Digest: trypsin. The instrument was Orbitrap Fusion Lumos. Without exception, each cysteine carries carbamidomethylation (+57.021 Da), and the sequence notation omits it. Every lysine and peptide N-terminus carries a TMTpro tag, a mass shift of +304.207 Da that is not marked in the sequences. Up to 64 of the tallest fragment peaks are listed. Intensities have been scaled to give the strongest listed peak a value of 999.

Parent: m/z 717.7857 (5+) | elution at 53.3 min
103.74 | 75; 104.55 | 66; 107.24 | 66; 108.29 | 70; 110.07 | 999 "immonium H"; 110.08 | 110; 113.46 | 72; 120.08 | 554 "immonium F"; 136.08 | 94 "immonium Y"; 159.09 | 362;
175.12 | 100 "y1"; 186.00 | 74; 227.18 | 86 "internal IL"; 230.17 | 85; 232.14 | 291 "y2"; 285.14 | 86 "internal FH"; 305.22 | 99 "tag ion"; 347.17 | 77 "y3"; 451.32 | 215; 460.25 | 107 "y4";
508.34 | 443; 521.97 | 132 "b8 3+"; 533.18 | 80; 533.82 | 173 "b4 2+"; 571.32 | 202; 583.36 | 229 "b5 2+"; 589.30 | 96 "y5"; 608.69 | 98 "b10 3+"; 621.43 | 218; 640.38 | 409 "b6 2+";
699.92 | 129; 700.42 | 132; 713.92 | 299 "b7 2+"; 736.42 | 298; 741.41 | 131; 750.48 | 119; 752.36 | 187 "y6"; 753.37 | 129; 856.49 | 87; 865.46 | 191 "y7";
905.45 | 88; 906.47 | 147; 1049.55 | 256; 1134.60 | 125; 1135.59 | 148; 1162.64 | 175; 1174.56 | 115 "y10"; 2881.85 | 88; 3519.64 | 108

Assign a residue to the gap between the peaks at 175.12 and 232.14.
A gap of 57.02 fits glycine (G), residue mass 57.02.

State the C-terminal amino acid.
Arginine, R.

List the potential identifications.
VDDKVNFHFILFNNVDGHLYELDGR, probability 99%